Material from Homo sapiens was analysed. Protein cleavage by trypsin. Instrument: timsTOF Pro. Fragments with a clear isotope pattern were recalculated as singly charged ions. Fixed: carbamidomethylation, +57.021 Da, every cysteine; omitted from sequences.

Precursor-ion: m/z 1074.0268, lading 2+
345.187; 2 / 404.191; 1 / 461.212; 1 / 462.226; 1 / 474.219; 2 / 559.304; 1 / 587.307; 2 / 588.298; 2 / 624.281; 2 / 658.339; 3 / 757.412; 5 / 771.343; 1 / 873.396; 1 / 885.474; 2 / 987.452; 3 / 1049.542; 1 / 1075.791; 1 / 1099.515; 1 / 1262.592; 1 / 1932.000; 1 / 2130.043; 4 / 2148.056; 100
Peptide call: TDKELAVQYLNTFYGCPK (high)
Modifications: only the fixed ones | Molecular formula: C97H147N23O30S | Theoretical neutral mass: 2146.0405 Da | Mass error: -0.7 ppm | Bond coverage: 10 of 17 | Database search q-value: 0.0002 | Organism: Homo sapiens | Residues the ladder does not order: T1-E4, L10-T12, C16-K18
Marked peaks: [(404.191, "y3"), (461.212, "y4"), (624.281, "y5"), (771.343, "y6"), (1099.515, "y9"), (1262.592, "y10"), (474.219, "b4"), (587.307, "b5"), (658.339, "b6"), (757.412, "b7"), (885.474, "b8"), (559.304, "a5")]